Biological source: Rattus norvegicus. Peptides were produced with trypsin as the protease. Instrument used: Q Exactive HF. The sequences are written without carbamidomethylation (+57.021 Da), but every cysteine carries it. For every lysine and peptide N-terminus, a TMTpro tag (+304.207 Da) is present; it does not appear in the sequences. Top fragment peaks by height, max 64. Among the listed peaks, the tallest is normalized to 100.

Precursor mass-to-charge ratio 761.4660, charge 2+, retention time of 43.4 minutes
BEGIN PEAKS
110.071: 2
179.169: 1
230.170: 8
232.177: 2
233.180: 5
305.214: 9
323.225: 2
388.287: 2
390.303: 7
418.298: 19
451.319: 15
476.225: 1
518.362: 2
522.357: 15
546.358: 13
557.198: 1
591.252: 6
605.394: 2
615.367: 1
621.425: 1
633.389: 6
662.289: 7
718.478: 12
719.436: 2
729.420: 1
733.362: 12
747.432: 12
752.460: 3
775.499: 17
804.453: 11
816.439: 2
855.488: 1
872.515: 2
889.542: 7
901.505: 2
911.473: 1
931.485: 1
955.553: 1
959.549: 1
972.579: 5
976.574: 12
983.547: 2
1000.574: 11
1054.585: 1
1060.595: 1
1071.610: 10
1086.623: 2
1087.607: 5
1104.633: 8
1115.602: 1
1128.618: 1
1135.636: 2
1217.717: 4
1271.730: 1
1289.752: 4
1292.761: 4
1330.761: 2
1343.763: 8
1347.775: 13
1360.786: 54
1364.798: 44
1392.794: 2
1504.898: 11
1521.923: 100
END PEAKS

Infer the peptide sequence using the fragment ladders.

The precursor sits at m/z 761.4660 with charge 2+, so the neutral mass is 1520.917 Da.

y ions: C-terminus first, starting mass water plus a proton (19.018):
y1 451.319: +432.301 = K(+304.21)
y2 522.357: +71.038 = A
y3 621.425: +99.068 = V
y4 718.478: +97.053 = P
y5 775.499: +57.021 = G
y6 889.542: +114.043 = N
y7 976.574: +87.032 = S
y8 1104.633: +128.059 = Q
Delta mass, final y ion to intact peptide (MH+): 417.29 = L/I with the terminal +304.21

b series, N-terminal residue first, counted from a proton (1.007):
b1 418.298: +417.291 = L/I with the terminal +304.21
b2 546.358: +128.060 = Q
b3 633.389: +87.031 = S
b4 747.432: +114.043 = N
b5 804.453: +57.021 = G
b6 901.505: +97.052 = P
b7 1000.574: +99.069 = V
b8 1071.610: +71.036 = A
MH+ minus water minus the last b ion: 432.30 = K(+304.21)

It matches LQSNGPVAK, which is 1520.917 Da by calculation. Caveat: nothing in these steps tells L from I.

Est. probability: 99%
Peaks accounted for:
1521.923 → precursor
418.298 → b1
775.499 → y5
522.357 → y2
451.319 → y1
546.358 → b2
718.478 → y4
976.574 → y7
747.432 → b4
1000.574 → b7
804.453 → b5
1071.610 → b8
305.214 → whole tag
1104.633 → y8
390.303 → a1
889.542 → y6
633.389 → b3
972.579 → a7
1087.607 → y8-17
752.460 → precursor-18^2
719.436 → a4
518.362 → a2
983.547 → b7-17
901.505 → b6
872.515 → y6-17
1086.623 → y8-18
605.394 → a3
1054.585 → b8-17
729.420 → b4-18
621.425 → y3
959.549 → y7-17